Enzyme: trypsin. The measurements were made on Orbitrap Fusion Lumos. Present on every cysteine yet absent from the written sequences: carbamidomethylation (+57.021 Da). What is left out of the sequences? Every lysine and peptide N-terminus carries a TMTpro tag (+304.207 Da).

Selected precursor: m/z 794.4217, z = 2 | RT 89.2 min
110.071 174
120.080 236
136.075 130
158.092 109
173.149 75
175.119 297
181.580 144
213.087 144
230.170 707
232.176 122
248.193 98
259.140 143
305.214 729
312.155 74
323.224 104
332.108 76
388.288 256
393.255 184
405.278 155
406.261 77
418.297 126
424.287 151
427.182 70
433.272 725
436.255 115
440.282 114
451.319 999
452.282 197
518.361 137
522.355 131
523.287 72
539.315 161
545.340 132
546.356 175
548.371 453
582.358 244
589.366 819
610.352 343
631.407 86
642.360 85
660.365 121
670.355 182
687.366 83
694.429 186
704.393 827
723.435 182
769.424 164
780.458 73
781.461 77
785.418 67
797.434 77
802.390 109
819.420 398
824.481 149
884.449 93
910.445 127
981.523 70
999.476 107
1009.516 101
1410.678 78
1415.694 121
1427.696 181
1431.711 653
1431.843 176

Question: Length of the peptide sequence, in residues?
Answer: A total of 11 residues.

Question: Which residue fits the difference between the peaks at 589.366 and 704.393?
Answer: The peaks are 115.027 apart, matching aspartate (D) with residue mass 115.027.

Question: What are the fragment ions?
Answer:
120.080  immonium F
158.092  y1-NH3
175.119  y1
259.140  y2-NH3
305.214  cleaved tag
436.255  b1
523.287  b2
589.366  y5
642.360  a3
670.355  b3
687.366  y6-NH3
704.393  y6
769.424  b4
785.418  parent-H2O²⁺
802.390  y7-NH3
819.420  y7
884.449  b5
999.476  b6

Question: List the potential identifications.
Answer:
#1 MSFVN(+0.98)DLTVTR 99%

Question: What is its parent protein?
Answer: Adipocyte plasma membrane-associated protein (Apmap, Q9D7N9), residues 196 to 206.

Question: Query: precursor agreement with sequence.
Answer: The theoretical value, m/z 794.4222, yields a relative error of -0.7 ppm.

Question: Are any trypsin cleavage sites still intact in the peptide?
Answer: Missed cleavages: none.

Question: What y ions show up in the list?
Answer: y1, y5, y6 and y7.